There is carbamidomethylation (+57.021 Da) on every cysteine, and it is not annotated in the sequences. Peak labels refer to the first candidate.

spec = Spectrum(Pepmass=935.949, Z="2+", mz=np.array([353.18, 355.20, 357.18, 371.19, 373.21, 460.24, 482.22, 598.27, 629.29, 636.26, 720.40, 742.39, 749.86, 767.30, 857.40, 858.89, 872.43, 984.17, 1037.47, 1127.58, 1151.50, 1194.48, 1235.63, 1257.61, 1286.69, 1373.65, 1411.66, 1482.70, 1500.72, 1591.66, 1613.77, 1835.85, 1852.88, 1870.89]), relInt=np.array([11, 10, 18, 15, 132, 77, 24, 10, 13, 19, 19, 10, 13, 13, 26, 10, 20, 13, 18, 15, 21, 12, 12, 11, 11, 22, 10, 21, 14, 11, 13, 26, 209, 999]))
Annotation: y3 = 373.21; y4 = 460.24; y6 = 720.40; y7 = 857.40; y11 = 1257.61; y13 = 1500.72; y14 = 1613.77; b3 = 371.19; b10 = 1151.50; b12 = 1411.66; y3-H2O = 355.20; y13-H2O = 1482.70; b3-H2O = 353.18; b4-NH3 = 482.22; p = 1870.89; int(LQD) = 357.18
Candidate: EQLQDMGLVDLFSPEK, carrying a sodium ion in place of a proton (+21.982 Da) at an undetermined site
Posterior probability: 0.40
Alternatives: other (prob. 0.60)

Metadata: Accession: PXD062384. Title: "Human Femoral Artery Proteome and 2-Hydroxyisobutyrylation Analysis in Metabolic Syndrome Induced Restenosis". Sample from Homo sapiens. Proteolysis: trypsin. Instrument used: timsTOF Pro. The peak lists were processed by MaxQuant, which moves fragments of known charge to their 1+ m/z.